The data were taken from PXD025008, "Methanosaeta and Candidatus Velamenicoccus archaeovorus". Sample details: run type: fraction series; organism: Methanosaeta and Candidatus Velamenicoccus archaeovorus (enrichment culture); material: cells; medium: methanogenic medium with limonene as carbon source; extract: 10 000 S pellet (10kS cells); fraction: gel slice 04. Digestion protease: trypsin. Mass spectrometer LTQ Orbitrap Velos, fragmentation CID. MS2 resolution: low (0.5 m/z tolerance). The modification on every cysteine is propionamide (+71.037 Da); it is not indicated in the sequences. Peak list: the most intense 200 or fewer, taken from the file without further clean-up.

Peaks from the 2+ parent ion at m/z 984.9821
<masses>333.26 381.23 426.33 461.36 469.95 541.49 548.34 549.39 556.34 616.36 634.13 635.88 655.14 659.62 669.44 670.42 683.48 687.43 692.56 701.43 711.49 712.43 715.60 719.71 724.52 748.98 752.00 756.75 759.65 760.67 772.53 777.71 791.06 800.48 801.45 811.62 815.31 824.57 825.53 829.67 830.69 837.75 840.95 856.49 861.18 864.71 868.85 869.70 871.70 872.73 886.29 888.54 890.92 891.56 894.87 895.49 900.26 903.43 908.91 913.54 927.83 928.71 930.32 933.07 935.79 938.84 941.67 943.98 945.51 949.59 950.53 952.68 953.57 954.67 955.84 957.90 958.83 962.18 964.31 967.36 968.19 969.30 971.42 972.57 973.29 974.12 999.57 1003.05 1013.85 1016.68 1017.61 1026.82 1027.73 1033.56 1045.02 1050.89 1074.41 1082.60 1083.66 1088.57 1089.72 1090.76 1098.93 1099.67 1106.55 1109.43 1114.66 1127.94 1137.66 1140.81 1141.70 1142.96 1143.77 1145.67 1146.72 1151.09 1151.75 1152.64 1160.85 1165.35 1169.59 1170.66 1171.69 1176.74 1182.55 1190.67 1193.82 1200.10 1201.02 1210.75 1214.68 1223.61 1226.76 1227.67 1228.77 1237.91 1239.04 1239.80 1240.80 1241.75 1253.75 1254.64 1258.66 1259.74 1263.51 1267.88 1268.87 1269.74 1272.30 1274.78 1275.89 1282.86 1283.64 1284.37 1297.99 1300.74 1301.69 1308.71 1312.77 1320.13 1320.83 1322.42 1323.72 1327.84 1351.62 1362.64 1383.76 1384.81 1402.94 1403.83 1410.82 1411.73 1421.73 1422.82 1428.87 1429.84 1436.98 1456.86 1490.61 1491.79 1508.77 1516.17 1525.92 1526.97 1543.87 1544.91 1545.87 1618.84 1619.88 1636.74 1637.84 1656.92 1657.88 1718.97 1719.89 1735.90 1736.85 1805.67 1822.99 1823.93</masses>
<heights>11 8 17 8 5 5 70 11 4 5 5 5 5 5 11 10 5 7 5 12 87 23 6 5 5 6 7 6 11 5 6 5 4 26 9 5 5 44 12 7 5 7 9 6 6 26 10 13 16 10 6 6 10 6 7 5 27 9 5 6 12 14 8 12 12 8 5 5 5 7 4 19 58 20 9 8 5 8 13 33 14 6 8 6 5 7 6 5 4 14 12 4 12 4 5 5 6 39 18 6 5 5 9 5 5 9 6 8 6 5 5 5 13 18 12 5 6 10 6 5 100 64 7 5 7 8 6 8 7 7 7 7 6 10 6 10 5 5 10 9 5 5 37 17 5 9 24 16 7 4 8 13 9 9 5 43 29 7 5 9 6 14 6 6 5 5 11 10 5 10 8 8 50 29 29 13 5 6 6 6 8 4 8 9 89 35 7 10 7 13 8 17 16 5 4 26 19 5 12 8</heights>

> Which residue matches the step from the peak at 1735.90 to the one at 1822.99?
The distance between the peaks is 87.09, which fits the residue mass of serine (S), 87.03.

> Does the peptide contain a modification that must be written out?
None to report.

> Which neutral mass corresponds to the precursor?
1967.950 Da = 2 × (m/z − 1.00728).

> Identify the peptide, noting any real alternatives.
VAAAIDQMSEELYSQVSK (firm)

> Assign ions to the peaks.
y(3) = 333.26, y(4) = 461.36, y(5) = 548.34, y(6) = 711.49, y(7) = 824.57, y(8) = 953.57, y(9) = 1082.60, y(10) = 1169.59, y(11) = 1300.74, y(12) = 1428.87, y(13) = 1543.87, y(14) = 1656.92, y(15) 2+ = 864.71, y(16) 2+ = 900.26, b(5) = 426.33, b(6) = 541.49, b(7) = 669.44, b(8) = 800.48, b(10) = 1016.68, b(11) = 1145.67, b(12) = 1258.66, b(13) = 1421.73, b(14) = 1508.77, b(15) = 1636.74, b(16) = 1735.90, b(17) = 1822.99, y(10)-NH3 = 1152.64, y(12)-H2O = 1410.82, y(12)-NH3 = 1411.73, b(10)-NH3 = 999.57, b(14)-NH3 = 1491.79, b(15)-H2O = 1618.84, b(16)-NH3 = 1718.97, y(5) 13C = 549.39, y(6) 13C = 712.43, b(8) 13C = 801.45, y(7) 13C = 825.53, y(8) 13C = 954.67, y(9) 13C = 1083.66, b(11) 13C = 1146.72, y(10) 13C = 1170.66, b(12) 13C = 1259.74, y(11) 13C = 1301.69, b(13) 13C = 1422.82, y(12) 13C = 1429.84, y(13) 13C = 1544.91, b(15) 13C = 1637.84, y(14) 13C = 1657.88, b(16)-NH3 13C = 1719.89, b(16) 13C = 1736.85, b(17) 13C = 1823.93

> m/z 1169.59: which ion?
The ion observed at m/z 1169.59 is y(10). It represents the last 10 residues (SEELYSQVSK), charge 1+.

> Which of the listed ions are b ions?
b5, b6, b7, b8, b10, b11, b12, b13, b14, b15, b16 and b17.

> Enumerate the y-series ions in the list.
y3, y4, y5, y6, y7, y8, y9, y10, y11, y12, y13, y14, y15 and y16.